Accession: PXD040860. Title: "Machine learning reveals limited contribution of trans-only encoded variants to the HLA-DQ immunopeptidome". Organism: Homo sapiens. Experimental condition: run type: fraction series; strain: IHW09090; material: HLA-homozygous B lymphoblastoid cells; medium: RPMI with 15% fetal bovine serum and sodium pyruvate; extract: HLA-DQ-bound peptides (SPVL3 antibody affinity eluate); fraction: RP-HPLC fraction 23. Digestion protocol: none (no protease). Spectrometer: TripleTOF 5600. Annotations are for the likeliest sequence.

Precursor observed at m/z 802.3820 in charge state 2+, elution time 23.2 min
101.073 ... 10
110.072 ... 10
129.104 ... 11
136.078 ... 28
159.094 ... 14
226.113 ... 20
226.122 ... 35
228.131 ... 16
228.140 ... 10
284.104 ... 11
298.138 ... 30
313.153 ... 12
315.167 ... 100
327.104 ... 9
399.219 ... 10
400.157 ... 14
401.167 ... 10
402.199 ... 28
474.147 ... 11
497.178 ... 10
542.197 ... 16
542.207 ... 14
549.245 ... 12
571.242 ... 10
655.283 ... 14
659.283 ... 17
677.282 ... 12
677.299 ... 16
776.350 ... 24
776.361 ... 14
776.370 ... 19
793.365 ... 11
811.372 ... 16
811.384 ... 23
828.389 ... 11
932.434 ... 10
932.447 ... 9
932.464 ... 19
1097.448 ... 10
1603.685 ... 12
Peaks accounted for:
159.094,immonium W
298.138,y3-NH3
313.153,internal SPQ
315.167,y3
402.199,y4
542.197,b5-NH3
655.283,b6-NH3
659.283,y6-H2O
677.299,y6
776.361,y7
793.365,p-H2O++
811.372,b8-NH3
828.389,b8
932.447,y9
Candidate peptides:
1. GNSWNLGVVQM[+15.9949]SPQA: 0.90
Mods: oxidation on M11
Calculated mass: 1602.7460 Da
Precursor error: +2.1 ppm
Share of listed intensity explained: 45%
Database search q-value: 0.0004
Species: Homo sapiens
Residues the ladder does not order: G1-L6, G7-V8, Q10-M11, P13-A15